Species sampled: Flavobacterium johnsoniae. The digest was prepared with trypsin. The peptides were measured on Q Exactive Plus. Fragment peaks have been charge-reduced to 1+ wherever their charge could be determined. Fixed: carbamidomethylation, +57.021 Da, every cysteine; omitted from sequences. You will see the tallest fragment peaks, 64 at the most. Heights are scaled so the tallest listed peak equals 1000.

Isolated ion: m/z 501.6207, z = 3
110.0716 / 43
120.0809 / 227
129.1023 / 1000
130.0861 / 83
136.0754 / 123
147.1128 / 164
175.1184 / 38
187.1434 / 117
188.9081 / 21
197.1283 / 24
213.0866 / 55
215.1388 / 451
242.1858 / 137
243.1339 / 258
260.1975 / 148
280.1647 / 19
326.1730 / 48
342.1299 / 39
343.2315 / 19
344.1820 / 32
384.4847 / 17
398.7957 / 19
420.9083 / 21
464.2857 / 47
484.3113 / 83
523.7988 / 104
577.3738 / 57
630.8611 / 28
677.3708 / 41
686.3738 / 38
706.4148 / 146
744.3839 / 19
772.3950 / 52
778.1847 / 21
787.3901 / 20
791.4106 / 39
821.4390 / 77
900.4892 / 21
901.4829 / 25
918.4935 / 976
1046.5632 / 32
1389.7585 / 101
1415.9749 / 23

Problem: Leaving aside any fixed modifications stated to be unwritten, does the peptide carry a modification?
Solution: Yes: deamidation on N7.

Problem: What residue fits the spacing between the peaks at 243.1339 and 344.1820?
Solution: Delta = 101.0481; match: threonine (T) (residue mass 101.0477).

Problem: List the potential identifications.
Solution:
  IETLKPN(deam)EIGFLK 99%

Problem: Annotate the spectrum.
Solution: 147.11 is y1; 260.20 is y2; 464.29 is y4; 577.37 is y5; 706.41 is y6; 821.44 is y7; 918.49 is y8; 523.80 is y9++; 630.86 is y11++; 420.91 is y11+++; 1389.76 is y12; 243.13 is b2; 344.18 is b3; 129.10 is y1-H2O; 130.09 is y1-NH3; 242.19 is y2-H2O; 900.49 is y8-H2O; 686.37 is y12-H2O++; 326.17 is b3-H2O; 215.14 is a2; 213.09 is int(PN(deam)); 342.13 is int(PN(deam)E); 343.23 is int(TLK); 120.08 is imm. F